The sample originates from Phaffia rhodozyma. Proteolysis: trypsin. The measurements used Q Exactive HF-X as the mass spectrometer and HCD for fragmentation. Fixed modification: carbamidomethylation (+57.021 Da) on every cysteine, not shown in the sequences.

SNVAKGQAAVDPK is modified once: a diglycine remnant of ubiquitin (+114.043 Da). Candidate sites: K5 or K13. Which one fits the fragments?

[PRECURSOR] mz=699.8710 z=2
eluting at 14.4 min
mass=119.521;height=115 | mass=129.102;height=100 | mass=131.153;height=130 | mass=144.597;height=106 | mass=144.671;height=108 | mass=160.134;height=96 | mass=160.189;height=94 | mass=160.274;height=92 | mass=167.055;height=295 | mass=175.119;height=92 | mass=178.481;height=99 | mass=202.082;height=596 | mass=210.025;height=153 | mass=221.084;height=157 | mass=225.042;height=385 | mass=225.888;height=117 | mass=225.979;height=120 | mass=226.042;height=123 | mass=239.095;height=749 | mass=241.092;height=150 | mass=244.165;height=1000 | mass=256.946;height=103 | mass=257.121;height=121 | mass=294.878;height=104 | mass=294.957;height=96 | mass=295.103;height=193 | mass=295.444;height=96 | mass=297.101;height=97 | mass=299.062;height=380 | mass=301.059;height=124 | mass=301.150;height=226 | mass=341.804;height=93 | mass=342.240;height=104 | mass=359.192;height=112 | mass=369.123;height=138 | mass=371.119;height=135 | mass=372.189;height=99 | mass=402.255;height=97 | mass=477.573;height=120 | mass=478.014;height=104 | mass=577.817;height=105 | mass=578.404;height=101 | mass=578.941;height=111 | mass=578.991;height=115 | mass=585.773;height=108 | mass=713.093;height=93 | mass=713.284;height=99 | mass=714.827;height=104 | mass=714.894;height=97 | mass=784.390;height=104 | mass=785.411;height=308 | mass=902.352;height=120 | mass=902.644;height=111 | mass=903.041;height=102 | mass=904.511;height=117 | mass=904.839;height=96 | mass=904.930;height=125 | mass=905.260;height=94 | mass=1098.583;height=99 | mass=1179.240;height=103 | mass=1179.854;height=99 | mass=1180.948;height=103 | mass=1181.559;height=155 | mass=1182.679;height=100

It is on K5, making the peptide SNVAK(+114.04)GQAAVDPK. The signal assigned to y2 at 244.165, y3 at 359.192 and y8 at 785.411 is compatible with K5 and not with K13.

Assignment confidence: 0.99
Peak identities: y2 = 244.165; y3 = 359.192; y8 = 785.411; y10 = 1098.583; b2 = 202.082; b3 = 301.150; b4 = 372.189; y1-H2O = 129.102